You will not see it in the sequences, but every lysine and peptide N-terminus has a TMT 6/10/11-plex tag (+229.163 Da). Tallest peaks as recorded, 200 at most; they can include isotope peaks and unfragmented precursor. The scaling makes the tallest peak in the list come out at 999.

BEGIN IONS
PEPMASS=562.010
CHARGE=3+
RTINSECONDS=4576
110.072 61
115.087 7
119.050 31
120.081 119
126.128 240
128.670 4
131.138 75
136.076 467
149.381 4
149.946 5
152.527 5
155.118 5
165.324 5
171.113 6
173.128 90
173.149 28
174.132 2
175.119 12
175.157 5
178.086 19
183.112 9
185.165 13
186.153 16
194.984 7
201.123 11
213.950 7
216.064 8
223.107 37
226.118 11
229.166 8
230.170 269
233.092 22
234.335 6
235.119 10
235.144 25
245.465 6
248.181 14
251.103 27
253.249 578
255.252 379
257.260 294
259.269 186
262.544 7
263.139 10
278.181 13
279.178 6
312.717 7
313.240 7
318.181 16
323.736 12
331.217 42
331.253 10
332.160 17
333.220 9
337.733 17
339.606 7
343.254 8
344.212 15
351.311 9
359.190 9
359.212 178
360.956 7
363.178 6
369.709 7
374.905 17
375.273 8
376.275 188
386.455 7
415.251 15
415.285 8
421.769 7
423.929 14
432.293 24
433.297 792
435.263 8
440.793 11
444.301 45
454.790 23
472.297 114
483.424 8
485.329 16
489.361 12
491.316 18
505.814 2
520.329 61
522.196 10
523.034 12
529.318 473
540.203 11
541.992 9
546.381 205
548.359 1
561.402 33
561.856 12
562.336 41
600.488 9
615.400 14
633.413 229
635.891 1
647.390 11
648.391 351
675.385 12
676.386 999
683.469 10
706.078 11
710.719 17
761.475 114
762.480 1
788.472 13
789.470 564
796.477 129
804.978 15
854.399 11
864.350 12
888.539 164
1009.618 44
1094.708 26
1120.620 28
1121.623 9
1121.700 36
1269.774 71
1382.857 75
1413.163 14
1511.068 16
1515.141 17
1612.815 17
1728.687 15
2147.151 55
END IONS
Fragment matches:
m/z 376.275: y1
m/z 433.297: y2
m/z 546.381: y3
m/z 633.413: y4
m/z 796.477: y5
m/z 359.212: b1
m/z 472.297: b2
m/z 529.318: b3
m/z 676.386: b4
m/z 789.470: b5
m/z 888.539: b6
m/z 415.285: y2-H2O
m/z 615.400: y4-H2O
m/z 1120.620: b8-H2O
m/z 331.217: a1
m/z 444.301: a2
m/z 648.391: a4
m/z 761.475: a5
m/z 171.113: internal IG
m/z 173.128: internal SI-CO
m/z 183.112: internal SI-H2O
m/z 201.123: internal SI
m/z 223.107: internal YS-CO
m/z 233.092: internal YS-H2O
m/z 235.144: internal VY-CO
m/z 251.103: internal YS
m/z 263.139: internal VY
m/z 318.181: internal IGF
m/z 120.081: Imm-F
m/z 136.076: Imm-Y
m/z 230.170: tag ion
m/z 126.128: tag reporter
m/z 131.138: tag reporter
m/z 174.132: internal SI-CO M+1
m/z 762.480: a5 M+1
m/z 1121.623: b8-H2O M+1
Likeliest peptide: EIGFIVYSIGK, probability 0.99
Mods: only the fixed ones
Molecular formula: C75[13C]8H132N14[15N]2O20
Theoretical neutral mass: 1683.0013 Da
Explained intensity: 68%
Cleavages seen: 10 of 10
Precursor neutral mass: 1683.008 Da
Stretches of unproven order: none

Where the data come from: Sample species: Lathyrus oleraceus subsp. oleraceus. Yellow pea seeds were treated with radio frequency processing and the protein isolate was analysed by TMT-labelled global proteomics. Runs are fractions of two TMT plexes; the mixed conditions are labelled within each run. Digestion: trypsin. Instrument | Q Exactive.